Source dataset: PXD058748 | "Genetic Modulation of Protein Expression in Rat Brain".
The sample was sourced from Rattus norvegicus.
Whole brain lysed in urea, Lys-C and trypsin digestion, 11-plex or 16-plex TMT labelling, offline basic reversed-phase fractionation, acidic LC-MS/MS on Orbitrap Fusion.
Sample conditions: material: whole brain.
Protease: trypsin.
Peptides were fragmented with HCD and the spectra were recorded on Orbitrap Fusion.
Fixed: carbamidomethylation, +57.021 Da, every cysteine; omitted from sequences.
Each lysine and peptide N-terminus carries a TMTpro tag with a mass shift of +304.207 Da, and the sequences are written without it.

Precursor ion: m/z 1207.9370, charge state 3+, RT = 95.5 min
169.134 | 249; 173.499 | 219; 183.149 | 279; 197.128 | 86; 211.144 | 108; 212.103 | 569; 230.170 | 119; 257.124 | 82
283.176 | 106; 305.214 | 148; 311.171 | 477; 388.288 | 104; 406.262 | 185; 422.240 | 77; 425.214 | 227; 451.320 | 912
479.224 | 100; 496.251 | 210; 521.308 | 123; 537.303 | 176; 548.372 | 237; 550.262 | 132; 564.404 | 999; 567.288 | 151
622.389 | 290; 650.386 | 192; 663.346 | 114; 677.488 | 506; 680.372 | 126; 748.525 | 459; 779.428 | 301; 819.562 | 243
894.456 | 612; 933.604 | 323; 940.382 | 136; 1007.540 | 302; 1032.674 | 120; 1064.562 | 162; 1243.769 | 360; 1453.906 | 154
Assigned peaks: y1 = 451.320, y2 = 564.404, y3 = 677.488, y4 = 748.525, y5 = 819.562, y6 = 933.604, y7 = 1032.674, y9 = 1243.769, y9 2+ = 622.389, y11 = 1453.906, b1 = 406.262, b2 = 537.303, b3 = 650.386, b4 = 779.428, b5 = 894.456, b6 = 1007.540, b7 = 1064.562, internal PV-CO = 169.134, internal PL-CO = 183.149, internal PV = 197.128, internal PL = 211.144, internal PN = 212.103, internal NAA = 257.124, internal PNV = 311.171, internal PLPN = 422.240, internal PNVN = 425.214, internal PNVNA = 496.251, internal PLPNV = 521.308, internal PNVNAA = 567.288, whole tag = 305.214
Peptide: TMLEDLGM[Oxidation]DDEGDDDPVPLPNVNAAILK
Assignment confidence: near certain
Theoretical neutral mass: 3620.8087 Da
Precursor error: -5.4 ppm
Intensity explained: 87%
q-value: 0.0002
Observed mass: 3620.789 Da
Stretches of unproven order: M8-V17, P18-L19, P20-N21